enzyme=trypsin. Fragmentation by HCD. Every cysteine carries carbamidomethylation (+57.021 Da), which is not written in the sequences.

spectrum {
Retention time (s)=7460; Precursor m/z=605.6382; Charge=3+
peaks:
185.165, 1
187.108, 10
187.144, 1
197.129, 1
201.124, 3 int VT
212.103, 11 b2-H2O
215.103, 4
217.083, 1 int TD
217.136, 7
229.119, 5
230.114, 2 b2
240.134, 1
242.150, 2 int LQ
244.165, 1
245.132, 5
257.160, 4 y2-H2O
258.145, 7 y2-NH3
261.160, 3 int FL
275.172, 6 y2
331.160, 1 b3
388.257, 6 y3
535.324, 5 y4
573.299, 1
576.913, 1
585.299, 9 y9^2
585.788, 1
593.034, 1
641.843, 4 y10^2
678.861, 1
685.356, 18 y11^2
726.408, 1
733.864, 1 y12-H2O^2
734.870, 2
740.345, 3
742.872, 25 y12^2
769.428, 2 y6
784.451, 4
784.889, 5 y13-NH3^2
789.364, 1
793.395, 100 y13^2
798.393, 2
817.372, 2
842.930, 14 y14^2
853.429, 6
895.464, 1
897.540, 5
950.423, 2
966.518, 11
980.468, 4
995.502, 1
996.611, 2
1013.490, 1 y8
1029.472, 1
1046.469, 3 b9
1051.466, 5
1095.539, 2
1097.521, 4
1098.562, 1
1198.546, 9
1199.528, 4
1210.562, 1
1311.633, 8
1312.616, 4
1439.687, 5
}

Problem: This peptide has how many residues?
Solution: Its length is 15 residues.

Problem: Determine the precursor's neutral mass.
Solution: 1813.893 Da = 3 × (m/z − 1.00728).

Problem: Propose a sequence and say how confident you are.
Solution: [Carbamyl]-SVTDSIRDEYAFLQK
Match confidence: firm

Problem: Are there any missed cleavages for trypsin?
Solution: 1 missed: after R7.

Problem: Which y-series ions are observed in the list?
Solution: y2, y3, y4, y6, y8, y9, y10, y11, y12, y13 and y14.